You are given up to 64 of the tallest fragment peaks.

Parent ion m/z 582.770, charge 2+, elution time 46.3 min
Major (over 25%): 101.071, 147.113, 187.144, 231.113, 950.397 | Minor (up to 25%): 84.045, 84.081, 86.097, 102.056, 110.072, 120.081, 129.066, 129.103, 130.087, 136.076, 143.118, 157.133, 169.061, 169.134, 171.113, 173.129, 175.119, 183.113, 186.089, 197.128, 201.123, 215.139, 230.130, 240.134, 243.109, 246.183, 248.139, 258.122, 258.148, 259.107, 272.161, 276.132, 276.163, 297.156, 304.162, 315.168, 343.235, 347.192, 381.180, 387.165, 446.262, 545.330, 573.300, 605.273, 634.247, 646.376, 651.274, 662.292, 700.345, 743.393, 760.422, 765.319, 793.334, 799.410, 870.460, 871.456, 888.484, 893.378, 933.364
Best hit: TLGQNW[Dioxidation]EER
Conf.: 0.85
Competing matches: nothing close
Explained intensity: 44%
Bond coverage: 6 of 8
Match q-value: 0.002
What each peak is: {"175.119": "y1", "304.162": "y2", "651.274": "y4", "765.319": "y5", "893.378": "y6", "950.397": "y7", "215.139": "b2", "272.161": "b3", "634.247": "y4-NH3", "933.364": "y7-NH3", "197.128": "b2-H2O", "187.144": "a2", "84.045": "imm E-H2O", "86.097": "imm L/I", "101.071": "imm Q", "102.056": "imm E"}

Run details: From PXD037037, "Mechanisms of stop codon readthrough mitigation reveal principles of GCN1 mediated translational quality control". Species listed for the study: Caenorhabditis elegans and Homo sapiens. Peptides were produced with trypsin as the protease. Which instrument and fragmentation? Q Exactive HF and HCD.